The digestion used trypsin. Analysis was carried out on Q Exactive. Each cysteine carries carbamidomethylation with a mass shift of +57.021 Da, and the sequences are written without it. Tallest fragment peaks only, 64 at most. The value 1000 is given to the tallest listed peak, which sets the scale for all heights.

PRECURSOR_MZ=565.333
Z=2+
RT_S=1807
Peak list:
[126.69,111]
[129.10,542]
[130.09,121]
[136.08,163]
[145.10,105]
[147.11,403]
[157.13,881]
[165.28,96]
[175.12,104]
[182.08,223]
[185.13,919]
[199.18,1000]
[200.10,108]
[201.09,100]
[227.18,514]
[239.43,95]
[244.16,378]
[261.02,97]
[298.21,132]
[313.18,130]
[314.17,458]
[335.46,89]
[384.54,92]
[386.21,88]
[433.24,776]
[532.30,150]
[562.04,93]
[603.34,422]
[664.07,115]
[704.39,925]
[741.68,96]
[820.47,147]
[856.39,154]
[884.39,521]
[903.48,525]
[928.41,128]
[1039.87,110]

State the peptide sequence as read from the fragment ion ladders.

Neutral mass 1128.651 Da (precursor m/z 565.333, 2+).

y series, reading in from the C-terminus, initial value water plus a proton (19.018):
y1 147.11: +128.09 = K
y 433.24: +286.13 = a gap of unknown composition
y 532.30: +99.06 = V
y 603.34: +71.04 = A
y 704.39: +101.05 = T
y 903.48: +199.09 = possibly A + Q (order not shown)
Spacing between the final y ion and MH+: 226.18 = tentatively L/I + L/I

b ions read from the N-terminal end; the starting point is a proton (1.007):
b2 227.18: +226.17 = tentatively L/I + L/I
b3 298.21: +71.03 = A

Across the two ladders, b 298.21 to the complement of y 704.39: 128.07 = Q

Together the steps give <gap 226.17>AQTAV<gap 286.13>K, with each open stretch written as its mass.

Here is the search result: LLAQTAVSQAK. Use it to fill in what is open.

LL weighs 226.168, for the gap of 226.17.
SQA weighs 286.128, for the gap of 286.13.
Its calculated mass is 1128.650 Da, and the precursor gives 1128.651.

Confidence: high, 99%
Ions assigned:
199.18	a2
704.39	y7
185.13	internal-LA
157.13	internal-LA-CO
433.24	y4
129.10	y1-H2O
903.48	y9
227.18	b2
603.34	y6
147.11	y1
532.30	y5
298.21	b3
313.18	internal-LAQ
130.09	y1-NH3
200.10	internal-AQ